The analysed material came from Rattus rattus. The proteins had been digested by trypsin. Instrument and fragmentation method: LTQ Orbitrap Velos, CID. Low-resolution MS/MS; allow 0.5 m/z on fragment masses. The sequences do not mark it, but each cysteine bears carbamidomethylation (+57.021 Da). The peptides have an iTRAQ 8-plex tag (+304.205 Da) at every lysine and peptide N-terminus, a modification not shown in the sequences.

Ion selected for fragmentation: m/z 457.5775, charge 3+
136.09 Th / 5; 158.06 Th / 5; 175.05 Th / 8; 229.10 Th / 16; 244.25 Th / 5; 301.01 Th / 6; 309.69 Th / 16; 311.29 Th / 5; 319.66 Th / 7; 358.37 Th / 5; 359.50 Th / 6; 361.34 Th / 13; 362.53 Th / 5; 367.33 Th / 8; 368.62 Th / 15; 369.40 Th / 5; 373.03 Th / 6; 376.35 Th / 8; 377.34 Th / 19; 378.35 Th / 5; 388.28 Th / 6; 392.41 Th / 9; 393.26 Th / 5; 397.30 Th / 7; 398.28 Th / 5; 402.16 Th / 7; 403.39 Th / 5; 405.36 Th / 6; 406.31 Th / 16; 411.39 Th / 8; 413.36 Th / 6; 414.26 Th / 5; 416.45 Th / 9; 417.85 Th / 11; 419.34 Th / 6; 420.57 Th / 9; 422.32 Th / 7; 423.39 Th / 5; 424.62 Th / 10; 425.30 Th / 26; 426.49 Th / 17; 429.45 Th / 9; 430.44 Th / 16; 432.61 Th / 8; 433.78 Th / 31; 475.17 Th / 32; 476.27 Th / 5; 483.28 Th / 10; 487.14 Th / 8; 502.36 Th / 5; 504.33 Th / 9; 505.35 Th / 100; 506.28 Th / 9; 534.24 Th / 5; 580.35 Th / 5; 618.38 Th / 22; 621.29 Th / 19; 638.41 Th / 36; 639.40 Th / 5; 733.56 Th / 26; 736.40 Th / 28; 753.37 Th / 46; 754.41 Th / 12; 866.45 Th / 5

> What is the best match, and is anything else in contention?
TVIDYNGER 99%

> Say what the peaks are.
y1 (175.05), y3 (361.34), y4 (475.17), y5 (638.41), y5++ (319.66), y6 (753.37), y6++ (377.34), y7 (866.45), y7++ (433.78), y8++ (483.28), b1 (406.31), b2 (505.35), b3 (618.38), b4 (733.56), b4++ (367.33), y5-NH3 (621.29), imm(Y) (136.09), y4 M+1 (476.27), b2 M+1 (506.28), y5 M+1 (639.40), y6 M+1 (754.41)

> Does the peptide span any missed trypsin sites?
None were missed.

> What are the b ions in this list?
b1, b2, b3 and b4.